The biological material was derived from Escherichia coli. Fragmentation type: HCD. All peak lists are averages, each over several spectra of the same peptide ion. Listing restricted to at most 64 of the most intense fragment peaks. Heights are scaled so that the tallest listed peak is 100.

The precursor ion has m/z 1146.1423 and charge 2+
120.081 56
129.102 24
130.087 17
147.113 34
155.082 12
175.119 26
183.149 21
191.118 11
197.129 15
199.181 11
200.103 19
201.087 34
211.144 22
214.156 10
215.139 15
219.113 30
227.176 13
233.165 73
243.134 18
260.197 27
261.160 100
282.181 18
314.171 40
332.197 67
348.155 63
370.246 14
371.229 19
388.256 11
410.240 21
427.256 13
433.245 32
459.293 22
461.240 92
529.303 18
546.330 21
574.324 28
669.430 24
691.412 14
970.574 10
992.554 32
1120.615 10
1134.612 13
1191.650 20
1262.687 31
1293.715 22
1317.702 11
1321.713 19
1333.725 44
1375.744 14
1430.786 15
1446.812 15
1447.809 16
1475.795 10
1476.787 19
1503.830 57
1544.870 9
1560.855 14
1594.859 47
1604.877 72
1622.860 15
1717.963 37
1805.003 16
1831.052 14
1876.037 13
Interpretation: IFAELLTGLAAAQPGFPLAQLK with a sodium ion in place of a proton (+21.982 Da) (unlocalised)
Estimated probability: 99%
Alternative assignments: none
From protein: Bifunctional aspartokinase/homoserine dehydrogenase 1 (thrA, P00561) | Species: Escherichia coli
Marked peaks: y2 at 282.181 | y3 at 410.240 | y6 at 691.412 | y9 at 992.554 | y10 at 1120.615 | y11 at 1191.650 | y12 at 1262.687 | y13 at 1333.725 | y14 at 1446.812 | y15 at 1503.830 | y16 at 1604.877 | y17 at 1717.963 | y18 at 1831.052 | b2 at 261.160 | b3 at 332.197 | b4 at 461.240 | b5 at 574.324 | a2 at 233.165 | a4 at 433.245 | a5 at 546.330 | internal-PG at 155.082 | internal-PL-CO at 183.149 | internal-FA-CO at 191.118 | internal-LT-H2O at 197.129 | internal-LL-CO at 199.181 | internal-AQ at 200.103 | internal-AE at 201.087 | internal-PL at 211.144 | internal-LT at 215.139 | internal-FA at 219.113 | internal-LL at 227.176 | internal-EL at 243.134 | internal-AEL at 314.171 | internal-FAE at 348.155 | internal-AELL at 427.256 | Imm-F at 120.081 | y14 iso1 at 1447.809